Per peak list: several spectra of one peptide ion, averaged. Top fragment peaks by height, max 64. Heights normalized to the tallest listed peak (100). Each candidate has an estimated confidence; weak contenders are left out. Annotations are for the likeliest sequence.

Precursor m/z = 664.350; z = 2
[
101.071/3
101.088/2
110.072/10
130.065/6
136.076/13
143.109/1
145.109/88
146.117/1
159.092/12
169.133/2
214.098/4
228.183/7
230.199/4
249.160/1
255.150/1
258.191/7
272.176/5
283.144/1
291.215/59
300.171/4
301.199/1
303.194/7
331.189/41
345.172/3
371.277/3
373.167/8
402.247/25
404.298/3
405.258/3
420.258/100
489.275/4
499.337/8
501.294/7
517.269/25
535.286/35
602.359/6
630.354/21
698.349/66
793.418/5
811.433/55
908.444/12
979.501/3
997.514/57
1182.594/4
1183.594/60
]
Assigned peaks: y1 291.215 | y2 420.258 | y3 535.286 | y4 698.349 | y5 811.433 | y6 997.514 | b1 331.189 | b2 517.269 | b3 630.354 | b4 793.418 | b5 908.444 | y2-18 402.247 | y6-18 979.501 | a1 303.194 | a2 489.275 | a3 602.359 | int(WL-28) 272.176 | int(WL) 300.171 | Imm-Y 136.076 | Imm-W 159.092 | intact tag 145.109
Assignment: (itraq4)-WWLYDEK(itraq4)
Estimated confidence: 99%
Mods: an iTRAQ 4-plex tag on the N-terminus and an iTRAQ 4-plex tag on K7; Formula: C60[13C]6H90N12[15N]2O15; Explained intensity: 81%; Bonds covered: 6 of 6; Order not shown by the fragments: none

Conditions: Sampled organism(s): Plasmodium falciparum. These are HCD spectra.